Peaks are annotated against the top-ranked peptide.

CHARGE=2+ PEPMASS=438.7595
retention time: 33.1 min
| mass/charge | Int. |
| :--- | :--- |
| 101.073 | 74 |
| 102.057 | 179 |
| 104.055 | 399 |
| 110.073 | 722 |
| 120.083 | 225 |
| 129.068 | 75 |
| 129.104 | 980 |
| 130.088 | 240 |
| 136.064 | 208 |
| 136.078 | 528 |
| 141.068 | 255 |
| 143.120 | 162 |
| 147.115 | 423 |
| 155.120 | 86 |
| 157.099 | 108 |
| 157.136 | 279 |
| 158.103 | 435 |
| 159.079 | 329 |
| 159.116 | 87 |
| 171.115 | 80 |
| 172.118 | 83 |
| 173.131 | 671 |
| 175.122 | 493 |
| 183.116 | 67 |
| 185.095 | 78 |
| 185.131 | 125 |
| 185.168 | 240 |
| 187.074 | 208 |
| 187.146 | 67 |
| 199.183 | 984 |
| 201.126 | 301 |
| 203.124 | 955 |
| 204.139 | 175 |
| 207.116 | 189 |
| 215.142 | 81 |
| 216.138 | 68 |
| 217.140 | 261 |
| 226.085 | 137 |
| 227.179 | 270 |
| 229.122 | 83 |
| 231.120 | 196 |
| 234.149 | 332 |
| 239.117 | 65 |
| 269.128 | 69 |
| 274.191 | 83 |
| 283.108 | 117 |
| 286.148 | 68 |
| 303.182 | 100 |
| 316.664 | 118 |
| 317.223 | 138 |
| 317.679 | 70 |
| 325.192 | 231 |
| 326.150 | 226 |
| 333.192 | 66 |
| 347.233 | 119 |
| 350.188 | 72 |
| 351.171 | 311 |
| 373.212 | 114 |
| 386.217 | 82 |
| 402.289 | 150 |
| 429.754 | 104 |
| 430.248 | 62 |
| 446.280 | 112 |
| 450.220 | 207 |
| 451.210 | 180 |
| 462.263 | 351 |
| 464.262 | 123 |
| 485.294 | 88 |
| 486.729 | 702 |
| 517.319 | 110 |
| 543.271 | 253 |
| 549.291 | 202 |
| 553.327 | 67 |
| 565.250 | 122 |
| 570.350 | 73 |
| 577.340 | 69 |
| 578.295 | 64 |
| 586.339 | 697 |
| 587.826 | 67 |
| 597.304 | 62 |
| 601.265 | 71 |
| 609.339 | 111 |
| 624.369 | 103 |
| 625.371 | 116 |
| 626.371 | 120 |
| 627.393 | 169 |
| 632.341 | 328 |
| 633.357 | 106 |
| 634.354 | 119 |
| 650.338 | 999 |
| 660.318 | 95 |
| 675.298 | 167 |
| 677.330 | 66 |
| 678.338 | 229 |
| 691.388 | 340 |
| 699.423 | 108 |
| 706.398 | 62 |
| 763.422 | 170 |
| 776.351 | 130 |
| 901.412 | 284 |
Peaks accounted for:
| m/z | ion |
|---|---|
| 650.338 | y5 |
| 199.183 | a2 |
| 586.339 | y5-CH4SO |
| 175.122 | y1 |
| 104.055 | immonium M |
| 227.179 | b2 |
| 450.220 | y3 |
| 549.291 | y4 |
| 763.422 | y6 |
| 316.664 | y5-H2O++ |
| 373.212 | y6-H2O++ |
| 699.423 | y6-CH4SO |
| 429.754 | precursor-H2O++ |
| 303.182 | y2 |
| 485.294 | y4-CH4SO |
| 386.217 | y3-CH4SO |
| 101.073 | immonium Q |
| 430.248 | precursor-NH3++ |
Candidates, best first:
1) LLTVM(+15.99)QR: secure
PTMs: oxidation on M5
Error: +16.6 ppm
Explained intensity: 24%
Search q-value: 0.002

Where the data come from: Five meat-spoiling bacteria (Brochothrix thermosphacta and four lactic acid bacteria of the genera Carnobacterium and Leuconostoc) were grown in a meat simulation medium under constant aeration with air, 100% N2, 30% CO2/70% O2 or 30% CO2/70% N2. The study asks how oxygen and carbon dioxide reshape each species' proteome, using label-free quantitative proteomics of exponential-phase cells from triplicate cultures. Recorded for this sample: material: bacterial cells; medium: meat simulation medium; time: exponential growth phase. The protease here was trypsin. Instrument = Q Exactive HF-X; fragmentation = HCD.